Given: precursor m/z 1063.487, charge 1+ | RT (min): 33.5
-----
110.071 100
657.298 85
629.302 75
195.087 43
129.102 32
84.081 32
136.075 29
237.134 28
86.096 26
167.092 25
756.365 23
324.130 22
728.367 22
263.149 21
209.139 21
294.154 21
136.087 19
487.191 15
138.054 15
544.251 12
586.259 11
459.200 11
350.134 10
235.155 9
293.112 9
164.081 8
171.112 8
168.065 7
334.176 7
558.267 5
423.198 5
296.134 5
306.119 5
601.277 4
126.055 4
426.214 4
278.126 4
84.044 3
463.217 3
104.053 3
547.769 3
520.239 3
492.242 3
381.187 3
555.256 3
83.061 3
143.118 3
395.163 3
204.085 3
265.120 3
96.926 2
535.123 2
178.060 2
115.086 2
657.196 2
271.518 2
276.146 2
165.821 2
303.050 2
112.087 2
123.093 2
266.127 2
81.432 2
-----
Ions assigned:
* 110.07 = Imm-H
* 657.30 = b6
* 629.30 = a6
* 136.08 = Imm-Y
* 756.37 = b7
* 324.13 = EGH internal
* 728.37 = a7
* 294.15 = GHV internal
* 487.19 = YEGH internal
* 544.25 = y5
* 350.13 = YEG internal
* 171.11 = b2
* 334.18 = b3
* 423.20 = EGHV internal
* 306.12 = EGH-H2O internal
* 601.28 = y6
* 84.04 = Imm-E-H2O
* 463.22 = b4
* 520.24 = b5
* 492.24 = a5
* 381.19 = GHVS internal
* 143.12 = a2
Sequence: AVYEGHVSCV (confidence 0.99)
Mods: none; Formula: C46H70N12O15S; Explained intensity: 54%; Bond coverage: 6 of 9; Source protein: Myotrophin (MTPN, P58546); Location: 75-84; Order not fixed by the main ion series: A1-V2, S8-V10

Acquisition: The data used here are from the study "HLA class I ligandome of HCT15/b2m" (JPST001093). Sample species: Homo sapiens. HLA class I complexes immunoprecipitated from cells with W6/32 antibody; bound peptides eluted and analysed by LC-MS/MS on a Q Exactive. The samples were not digested with a protease. MS/MS acquired on Q Exactive.